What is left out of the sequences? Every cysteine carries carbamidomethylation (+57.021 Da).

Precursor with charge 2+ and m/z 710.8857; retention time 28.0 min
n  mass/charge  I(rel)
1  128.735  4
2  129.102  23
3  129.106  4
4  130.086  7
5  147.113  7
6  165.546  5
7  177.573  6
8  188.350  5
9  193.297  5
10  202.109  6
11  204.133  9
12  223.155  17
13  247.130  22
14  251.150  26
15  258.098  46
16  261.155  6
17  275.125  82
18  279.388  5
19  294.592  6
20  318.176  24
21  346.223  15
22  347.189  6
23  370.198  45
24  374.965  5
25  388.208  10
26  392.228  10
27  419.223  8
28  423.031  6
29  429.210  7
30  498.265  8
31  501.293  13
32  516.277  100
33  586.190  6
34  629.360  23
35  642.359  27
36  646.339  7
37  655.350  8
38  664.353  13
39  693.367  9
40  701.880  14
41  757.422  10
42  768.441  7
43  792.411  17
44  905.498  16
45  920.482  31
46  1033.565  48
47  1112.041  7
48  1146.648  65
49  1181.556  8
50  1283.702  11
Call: HHLLYQLPTGGGK
Match confidence: 99%
Formula: C65H101N19O17
Calculated mass: 1419.7623 Da
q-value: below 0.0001
Taxon: Flavobacterium johnsoniae
Neutral mass: 1419.757 Da
Assignments:
147.113: y1
204.133: y2
261.155: y3
318.176: y4
419.223: y5
516.277: y6
629.360: y7
757.422: y8
920.482: y9
1033.565: y10
1146.648: y11
1283.702: y12
642.359: y12²⁺
275.125: b2
388.208: b3
501.293: b4
664.353: b5
792.411: b6
905.498: b7
129.102: y1-H2O
130.086: y1-NH3
498.265: y6-H2O
370.198: b3-H2O
646.339: b5-H2O
247.130: a2
701.880: p-H2O²⁺
223.155: internal-HL-CO
251.150: internal-HL

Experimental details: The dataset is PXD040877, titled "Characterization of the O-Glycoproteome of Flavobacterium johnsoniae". The sample material stems from Flavobacterium johnsoniae UW101. Recorded for this sample: strain: UW101; extract: SDS-PAGE gel bands, trypsin digest. The proteins had been digested by trypsin. The experiment used Orbitrap Fusion Lumos as its mass spectrometer.